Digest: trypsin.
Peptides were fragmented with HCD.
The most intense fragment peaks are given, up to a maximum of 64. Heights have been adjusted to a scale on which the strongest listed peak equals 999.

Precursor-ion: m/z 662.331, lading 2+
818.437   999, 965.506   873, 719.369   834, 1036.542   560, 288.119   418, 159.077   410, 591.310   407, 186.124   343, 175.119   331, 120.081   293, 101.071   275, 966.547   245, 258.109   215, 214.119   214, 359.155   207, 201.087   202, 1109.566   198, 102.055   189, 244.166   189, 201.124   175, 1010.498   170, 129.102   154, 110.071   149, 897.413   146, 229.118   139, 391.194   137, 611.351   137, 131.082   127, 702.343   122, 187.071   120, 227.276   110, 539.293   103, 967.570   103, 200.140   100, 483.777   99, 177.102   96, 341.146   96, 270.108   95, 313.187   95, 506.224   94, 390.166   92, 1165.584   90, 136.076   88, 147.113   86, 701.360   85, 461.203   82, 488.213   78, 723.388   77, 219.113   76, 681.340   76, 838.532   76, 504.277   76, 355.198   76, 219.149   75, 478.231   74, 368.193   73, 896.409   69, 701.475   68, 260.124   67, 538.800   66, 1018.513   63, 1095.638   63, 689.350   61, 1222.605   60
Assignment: TGEAFVQSLSER (99%)
Modifications: none; Bond coverage: 10 of 11; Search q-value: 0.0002; Termini: one end was not made by the enzyme
Ions assigned: 101.07 is imm Q | 102.06 is imm E | 120.08 is imm F | 131.08 is a(2) | 159.08 is b(2) | 175.12 is y(1) | 187.07 is internal GE | 201.09 is internal EA | 201.12 is internal SL | 219.11 is internal AF | 258.11 is internal GEA | 260.12 is a(3) | 270.11 is b(3)-H2O | 288.12 is b(3) | 341.15 is b(4)-H2O | 359.16 is b(4) | 391.19 is y(3) | 478.23 is a(5) | 488.21 is b(5)-H2O | 504.28 is y(4) | 506.22 is b(5) | 591.31 is y(5) | 701.36 is y(6)-H2O | 702.34 is y(6)-NH3 | 719.37 is y(6) | 818.44 is y(7) | 965.51 is y(8) | 1036.54 is y(9) | 1165.58 is y(10) | 1222.61 is y(11)